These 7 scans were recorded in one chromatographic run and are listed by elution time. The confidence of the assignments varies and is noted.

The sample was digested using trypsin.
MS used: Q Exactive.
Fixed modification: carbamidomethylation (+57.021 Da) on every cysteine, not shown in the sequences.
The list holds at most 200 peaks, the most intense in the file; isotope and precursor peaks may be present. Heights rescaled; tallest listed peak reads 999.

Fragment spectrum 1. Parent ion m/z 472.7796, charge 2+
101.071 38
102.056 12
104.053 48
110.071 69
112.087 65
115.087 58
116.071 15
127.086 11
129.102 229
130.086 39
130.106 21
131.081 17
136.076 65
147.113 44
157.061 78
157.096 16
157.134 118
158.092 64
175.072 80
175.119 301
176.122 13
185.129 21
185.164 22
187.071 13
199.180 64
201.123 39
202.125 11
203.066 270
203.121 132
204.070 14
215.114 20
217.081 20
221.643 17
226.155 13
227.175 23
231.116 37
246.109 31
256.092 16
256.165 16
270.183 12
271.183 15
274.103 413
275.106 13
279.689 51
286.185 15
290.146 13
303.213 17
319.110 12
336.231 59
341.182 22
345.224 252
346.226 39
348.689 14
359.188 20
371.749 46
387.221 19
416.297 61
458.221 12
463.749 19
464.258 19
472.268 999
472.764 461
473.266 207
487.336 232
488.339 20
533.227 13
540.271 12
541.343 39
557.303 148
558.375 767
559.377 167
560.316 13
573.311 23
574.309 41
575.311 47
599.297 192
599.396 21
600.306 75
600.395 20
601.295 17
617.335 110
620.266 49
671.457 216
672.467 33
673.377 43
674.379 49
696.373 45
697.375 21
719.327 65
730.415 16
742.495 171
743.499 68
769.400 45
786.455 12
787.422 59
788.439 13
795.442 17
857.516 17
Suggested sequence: SDAIAALKR - firm, 99%
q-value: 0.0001
Fragment annotation:
175.119 y1
303.213 y2
416.297 y3
487.336 y4
558.375 y5
279.689 y5(2+)
671.457 y6
336.231 y6(2+)
742.495 y7
371.749 y7(2+)
857.516 y8
203.066 b2
274.103 b3
458.221 b5
158.092 y1-17
286.185 y2-17
541.343 y5-17
256.092 b3-18
175.072 a2
246.109 a3
157.134 AI-28 internal
185.129 AI internal
187.071 DA internal
256.165 AIA internal
112.087 immonium R-17
176.122 y1 isotope
204.070 b2 isotope
275.106 b3 isotope
488.339 y4 isotope
559.377 y5 isotope
743.499 y7 isotope

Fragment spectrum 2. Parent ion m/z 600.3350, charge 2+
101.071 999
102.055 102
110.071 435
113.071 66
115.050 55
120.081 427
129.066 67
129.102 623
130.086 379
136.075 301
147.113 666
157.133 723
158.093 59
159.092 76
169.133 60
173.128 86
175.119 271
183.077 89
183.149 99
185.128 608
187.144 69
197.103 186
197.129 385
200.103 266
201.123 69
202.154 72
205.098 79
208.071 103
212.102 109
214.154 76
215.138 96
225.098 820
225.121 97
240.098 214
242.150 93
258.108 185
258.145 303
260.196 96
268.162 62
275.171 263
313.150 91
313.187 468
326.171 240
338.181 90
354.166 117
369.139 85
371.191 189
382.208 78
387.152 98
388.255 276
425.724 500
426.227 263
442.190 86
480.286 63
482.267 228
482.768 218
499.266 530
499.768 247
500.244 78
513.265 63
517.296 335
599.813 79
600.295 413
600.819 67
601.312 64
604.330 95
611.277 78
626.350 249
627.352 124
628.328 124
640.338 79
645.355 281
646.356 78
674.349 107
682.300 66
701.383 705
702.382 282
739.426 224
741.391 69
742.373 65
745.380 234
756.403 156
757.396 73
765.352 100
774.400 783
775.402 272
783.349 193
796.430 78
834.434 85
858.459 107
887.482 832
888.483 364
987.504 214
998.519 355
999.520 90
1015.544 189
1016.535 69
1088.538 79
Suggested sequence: LAQLEQELQK - firm, 99%
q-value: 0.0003
Fragment annotation:
147.113 y1
275.171 y2
388.255 y3
517.296 y4
645.355 y5
774.400 y6
887.482 y7
1015.544 y8
185.128 b2
313.187 b3
129.102 y1-18
130.086 y1-17
258.145 y2-17
628.328 y5-17
998.519 y8-17
499.266 y8-18(2+)
157.133 a2
369.139 EQE-18 internal
371.191 QLE internal
387.152 EQE internal
101.071 immonium Q
102.055 immonium E
499.768 y8-18(2+) isotope
646.356 y5 isotope
775.402 y6 isotope
888.483 y7 isotope
999.520 y8-17 isotope

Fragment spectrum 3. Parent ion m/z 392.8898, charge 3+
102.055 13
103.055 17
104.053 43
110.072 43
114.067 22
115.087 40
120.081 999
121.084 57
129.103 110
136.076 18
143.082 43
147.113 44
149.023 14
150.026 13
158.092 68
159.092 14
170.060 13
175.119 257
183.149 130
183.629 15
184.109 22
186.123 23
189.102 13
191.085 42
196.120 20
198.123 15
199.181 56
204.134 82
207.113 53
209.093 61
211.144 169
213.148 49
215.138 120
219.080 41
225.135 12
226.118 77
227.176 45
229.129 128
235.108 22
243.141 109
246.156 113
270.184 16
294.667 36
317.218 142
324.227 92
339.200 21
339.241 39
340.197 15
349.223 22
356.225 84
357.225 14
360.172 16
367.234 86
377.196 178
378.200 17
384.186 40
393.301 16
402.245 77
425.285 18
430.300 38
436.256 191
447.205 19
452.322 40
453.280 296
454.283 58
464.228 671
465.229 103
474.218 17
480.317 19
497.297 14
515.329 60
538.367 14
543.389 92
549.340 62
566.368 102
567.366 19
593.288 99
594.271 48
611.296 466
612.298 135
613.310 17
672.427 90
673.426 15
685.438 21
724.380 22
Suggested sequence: NKPIIFSMAR - firm, 99%
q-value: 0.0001
Fragment annotation:
175.119 y1
246.156 y2
377.196 y3
189.102 y3(2+)
464.228 y4
611.296 y5
724.380 y6
340.197 b3
453.280 b4
566.368 b5
158.092 y1-17
229.129 y2-17
360.172 y3-17
447.205 y4-17
593.288 y5-18
594.271 y5-17
225.135 b2-18
226.118 b2-17
436.256 b4-17
549.340 b5-17
425.285 a4
538.367 a5
183.149 PI-28 internal
191.085 SM-28 internal
199.181 II-28 internal
207.113 FS-28 internal
211.144 PI internal
219.080 SM internal
227.176 II internal
235.108 FS internal
324.227 PII internal
339.241 KPI internal
452.322 KPII internal
104.053 immonium M
120.081 immonium F
121.084 immonium F isotope
378.200 y3 isotope
454.283 b4 isotope
465.229 y4 isotope
612.298 y5 isotope

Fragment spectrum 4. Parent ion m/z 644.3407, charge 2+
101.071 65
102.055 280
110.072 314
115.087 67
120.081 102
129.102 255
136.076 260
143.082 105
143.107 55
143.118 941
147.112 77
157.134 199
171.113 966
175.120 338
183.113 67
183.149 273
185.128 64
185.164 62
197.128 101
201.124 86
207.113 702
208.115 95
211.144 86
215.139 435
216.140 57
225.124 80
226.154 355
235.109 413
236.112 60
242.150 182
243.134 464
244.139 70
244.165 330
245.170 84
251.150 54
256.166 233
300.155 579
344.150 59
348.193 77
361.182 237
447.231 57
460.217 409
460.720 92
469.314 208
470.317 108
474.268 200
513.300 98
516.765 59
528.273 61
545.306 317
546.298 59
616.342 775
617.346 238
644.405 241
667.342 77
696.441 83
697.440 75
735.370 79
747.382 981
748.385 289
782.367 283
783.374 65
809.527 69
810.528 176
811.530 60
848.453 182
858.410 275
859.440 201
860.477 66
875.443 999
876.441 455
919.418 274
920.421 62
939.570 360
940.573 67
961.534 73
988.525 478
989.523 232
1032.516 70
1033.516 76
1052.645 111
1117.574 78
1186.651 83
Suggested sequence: GLEIQMAALGER - firm, 99%
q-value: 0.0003
Fragment annotation:
175.120 y1
361.182 y3
474.268 y4
545.306 y5
616.342 y6
747.382 y7
875.443 y8
988.525 y9
1117.574 y10
171.113 b2
300.155 b3
528.273 y5-17
858.410 y8-17
143.118 a2
115.087 AA-28 internal
143.082 AA internal
157.134 AL-28 internal
185.128 AL internal
215.139 LE-28 internal
225.124 LE-18 internal
242.150 IQ internal
243.134 LE internal
256.166 AAL internal
101.071 immonium Q
102.055 immonium E
216.140 LE-28 internal isotope
244.139 LE internal isotope
617.346 y6 isotope
748.385 y7 isotope
876.441 y8 isotope
989.523 y9 isotope
Probably co-isolated: SFLELNLPKPK [z=2] - y1 147.112, b2 235.109, y2 244.165, b3 348.193, y4 469.314, y6 696.441, y7 809.527

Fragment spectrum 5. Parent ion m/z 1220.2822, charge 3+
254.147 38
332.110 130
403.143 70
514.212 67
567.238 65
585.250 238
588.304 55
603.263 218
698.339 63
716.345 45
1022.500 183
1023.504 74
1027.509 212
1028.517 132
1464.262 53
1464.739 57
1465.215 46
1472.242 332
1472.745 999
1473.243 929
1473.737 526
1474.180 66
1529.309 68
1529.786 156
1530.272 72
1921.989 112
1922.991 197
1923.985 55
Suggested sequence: TDDASLIPAEQFLAQHPGPASISVSVPNLDEGNLR - tentative, 60%
Fragment annotation:
588.304 y5
1027.509 y9
1921.989 y19
1472.242 y28(2+)
332.110 b3
403.143 b4
603.263 b6
716.345 b7
1472.745 b14
585.250 b6-18
698.339 b7-18
1028.517 y9 isotope
1473.737 b14 isotope
1922.991 y19 isotope
1923.985 y19 2nd isotope

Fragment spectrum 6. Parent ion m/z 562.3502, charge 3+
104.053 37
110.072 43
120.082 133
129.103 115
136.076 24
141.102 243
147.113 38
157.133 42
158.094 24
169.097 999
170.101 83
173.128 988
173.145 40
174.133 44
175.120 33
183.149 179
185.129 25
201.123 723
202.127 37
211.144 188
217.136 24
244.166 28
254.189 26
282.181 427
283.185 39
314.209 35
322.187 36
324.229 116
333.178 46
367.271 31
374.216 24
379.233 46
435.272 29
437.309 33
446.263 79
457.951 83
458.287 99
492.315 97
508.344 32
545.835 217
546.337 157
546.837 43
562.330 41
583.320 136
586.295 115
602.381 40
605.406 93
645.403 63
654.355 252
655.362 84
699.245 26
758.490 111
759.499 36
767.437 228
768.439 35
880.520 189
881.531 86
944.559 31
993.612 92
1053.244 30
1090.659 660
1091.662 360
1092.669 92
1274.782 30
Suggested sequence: SLLPALPLLIAHLGEK - firm, 99%
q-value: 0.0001
Fragment annotation:
147.113 y1
333.178 y3
446.263 y4
583.320 y5
654.355 y6
767.437 y7
880.520 y8
993.612 y9
1090.659 y10
545.835 y10(2+)
602.381 y11(2+)
1274.782 y12
457.951 y13(3+)
201.123 b2
314.209 b3
129.103 y1-18
173.128 a2
141.102 PA-28 internal
157.133 AL-28 internal
169.097 PA internal
183.149 LP-28 internal
185.129 AL internal
211.144 LP internal
282.181 LPA internal
322.187 IAH internal
324.229 LLP internal
379.233 PALP internal
435.272 LIAH internal
492.315 PALPL internal
605.406 PALPLL internal
110.072 immonium H
170.101 PA internal isotope
174.133 a2 isotope
202.127 b2 isotope
283.185 LPA internal isotope
458.287 y13(3+) isotope
546.337 y10(2+) isotope
546.837 y10(2+) 2nd isotope
655.362 y6 isotope
768.439 y7 isotope
1091.662 y10 isotope
1092.669 y10 2nd isotope

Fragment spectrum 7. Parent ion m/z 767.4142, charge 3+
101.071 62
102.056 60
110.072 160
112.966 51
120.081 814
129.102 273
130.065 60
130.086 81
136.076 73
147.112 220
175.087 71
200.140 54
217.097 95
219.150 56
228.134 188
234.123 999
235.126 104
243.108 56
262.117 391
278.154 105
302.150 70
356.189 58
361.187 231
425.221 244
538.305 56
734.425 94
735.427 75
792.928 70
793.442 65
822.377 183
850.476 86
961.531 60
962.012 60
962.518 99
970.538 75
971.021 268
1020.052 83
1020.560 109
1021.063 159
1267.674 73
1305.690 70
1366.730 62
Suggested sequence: NFVQNLAFVVYRDPVIFMK - firm, 99%
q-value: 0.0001
Fragment annotation:
147.112 y1
278.154 y2
425.221 y3
538.305 y4
734.425 y6
1267.674 y10
1366.730 y11
792.928 y13(2+)
970.538 y16(2+)
1020.052 y17(2+)
262.117 b2
361.187 b3
129.102 y1-18
130.086 y1-17
961.531 y16-18(2+)
962.012 y16-17(2+)
234.123 a2
200.140 VQ-28 internal
228.134 VQ internal
243.108 QN internal
356.189 QNL internal
101.071 immonium Q
120.081 immonium F
136.076 immonium Y
235.126 a2 isotope
735.427 y6 isotope
962.518 y16-17(2+) isotope
1020.560 y17(2+) isotope
1021.063 y17(2+) 2nd isotope